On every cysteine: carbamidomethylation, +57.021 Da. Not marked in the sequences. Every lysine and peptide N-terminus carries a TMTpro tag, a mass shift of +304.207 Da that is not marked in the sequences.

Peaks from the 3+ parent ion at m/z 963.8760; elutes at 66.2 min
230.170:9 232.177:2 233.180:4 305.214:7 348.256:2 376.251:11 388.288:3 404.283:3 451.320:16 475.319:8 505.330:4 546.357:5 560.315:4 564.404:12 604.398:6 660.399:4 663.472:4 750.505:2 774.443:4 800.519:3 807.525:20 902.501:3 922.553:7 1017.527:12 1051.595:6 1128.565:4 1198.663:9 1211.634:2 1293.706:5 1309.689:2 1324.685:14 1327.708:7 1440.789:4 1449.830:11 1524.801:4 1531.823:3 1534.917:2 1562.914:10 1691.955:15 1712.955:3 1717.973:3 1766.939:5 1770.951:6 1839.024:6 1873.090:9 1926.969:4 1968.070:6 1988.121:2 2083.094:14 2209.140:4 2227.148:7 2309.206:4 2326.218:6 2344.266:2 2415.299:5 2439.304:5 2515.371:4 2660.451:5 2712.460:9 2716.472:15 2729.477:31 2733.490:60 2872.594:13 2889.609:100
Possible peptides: {"AVANNQDKLEFEDGSVLK": 0.99}
Calculated monoisotopic mass: 2888.6065 Da
Precursor error: -0.1 ppm
Share of listed intensity explained: 61%
Backbone bonds with an ion: 17 of 17
From protein: Ubiquitin carboxyl-terminal hydrolase isozyme L1 (Uchl1, Q00981)
Residues: 98-115
Organism: Rattus norvegicus
Precursor neutral mass: 2888.606 Da
Peptide ends: one end was not made by the enzyme
Order taken from the database: none
Peak labels:
y1	451.320
y2	564.404
y3	663.472
y4	750.505
y5	807.525
y6	922.553
y7	1051.595
y8	1198.663
y9	1327.708
y10	1440.789
y11	1873.090
y12	1988.121
y15	2344.266
y16	2415.299
b1	376.251
b2	475.319
b3	546.357
b4	660.399
b5	774.443
b6	902.501
b7	1017.527
b8	1449.830
b9	1562.914
b10	1691.955
b11	1839.024
b12	1968.070
b13	2083.094
b15	2227.148
b16	2326.218
b17	2439.304
y9-H2O	1309.689
b15-H2O	2209.140
b16-NH3	2309.206
b17-NH3++	1211.634
a1	348.256
a9	1534.917
precursor	2889.609
tag ion	305.214

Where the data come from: The sample under study is from Rattus norvegicus. Sample conditions: material: hippocampus; time: young adult (8 weeks old at start); tmt mix: ethanol gavage and water gavage rats; fraction: 23. The peptides result from digestion with trypsin. Data were collected on Q Exactive HF.